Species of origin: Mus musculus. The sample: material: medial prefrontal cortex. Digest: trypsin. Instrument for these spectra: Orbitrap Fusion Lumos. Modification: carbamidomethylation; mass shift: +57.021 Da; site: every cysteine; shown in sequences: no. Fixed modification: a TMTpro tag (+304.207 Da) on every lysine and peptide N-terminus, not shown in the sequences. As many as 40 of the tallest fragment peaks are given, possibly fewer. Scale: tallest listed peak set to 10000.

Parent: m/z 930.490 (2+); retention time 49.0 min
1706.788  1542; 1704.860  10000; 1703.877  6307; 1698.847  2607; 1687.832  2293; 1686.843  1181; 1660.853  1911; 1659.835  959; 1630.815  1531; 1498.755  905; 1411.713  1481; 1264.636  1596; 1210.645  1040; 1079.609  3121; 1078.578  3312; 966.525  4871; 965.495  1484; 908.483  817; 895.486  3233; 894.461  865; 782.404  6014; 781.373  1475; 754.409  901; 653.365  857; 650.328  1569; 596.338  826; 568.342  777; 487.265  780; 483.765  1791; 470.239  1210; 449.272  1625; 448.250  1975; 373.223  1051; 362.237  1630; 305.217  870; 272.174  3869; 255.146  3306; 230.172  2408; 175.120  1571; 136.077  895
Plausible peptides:
* GSFGELALMYNTPR (high, 99%)
Formula: C77[13C]7H131N19[15N]2O24S
Calculated mass: 1858.9572 Da
Share of listed intensity explained: 59%
Bond coverage: 13 of 13
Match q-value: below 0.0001
Order not shown by the fragments: none
Peak identities:
136.077 imm. Y
175.120 y(1)
255.146 y(2)-NH3
272.174 y(2)
305.217 intact tag
362.237 b(1)
373.223 y(3)
449.272 b(2)
470.239 y(4)-NH3
487.265 y(4)
568.342 a(3)
596.338 b(3)
650.328 y(5)
653.365 b(4)
754.409 a(5)
781.373 y(6)
782.404 b(5)
894.461 y(7)
895.486 b(6)
965.495 y(8)
966.525 b(7)
1078.578 y(9)
1079.609 b(8)
1210.645 b(9)
1264.636 y(11)
1411.713 y(12)
1498.755 y(13)